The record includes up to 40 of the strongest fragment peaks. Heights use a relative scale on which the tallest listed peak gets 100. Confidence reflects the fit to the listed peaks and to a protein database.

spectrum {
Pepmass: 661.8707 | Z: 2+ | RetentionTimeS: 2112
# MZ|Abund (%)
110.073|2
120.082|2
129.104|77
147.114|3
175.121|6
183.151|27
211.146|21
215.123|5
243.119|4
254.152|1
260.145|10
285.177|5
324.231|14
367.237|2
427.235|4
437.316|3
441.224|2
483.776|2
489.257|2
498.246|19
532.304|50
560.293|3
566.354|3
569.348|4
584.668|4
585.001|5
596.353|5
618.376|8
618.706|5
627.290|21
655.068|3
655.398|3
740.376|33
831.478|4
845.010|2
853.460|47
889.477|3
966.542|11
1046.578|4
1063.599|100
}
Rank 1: MKPILLQ[+0.9840]GHER, probability 99%
Modifications: deamidation on Q7 | Elemental formula: C58H99N17O16S | Protein: Eukaryotic translation initiation factor 3 subunit I (EIF3I, Q13347) | Precursor neutral mass: 1321.727 Da | Order taken from the database: H9-E10
Assignments:
m/z 1063.599: y9+
m/z 532.304: y9++
m/z 853.460: y7+
m/z 740.376: y6+
m/z 183.151: int(PI-CO)
m/z 211.146: int(PI)
m/z 627.290: y5+
m/z 498.246: y4+
m/z 324.231: int(PIL)
m/z 966.542: y8+
m/z 260.145: b2+
m/z 175.121: y1+
m/z 596.353: y10++
m/z 427.235: y7++
m/z 1046.578: y9-NH3+
m/z 243.119: b2-NH3+
m/z 437.316: int(PILL)
m/z 441.224: y3+
m/z 483.776: y8++
m/z 110.073: H immonium

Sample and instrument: Biological source: Homo sapiens. Protease: trypsin. How were the ions fragmented? By HCD.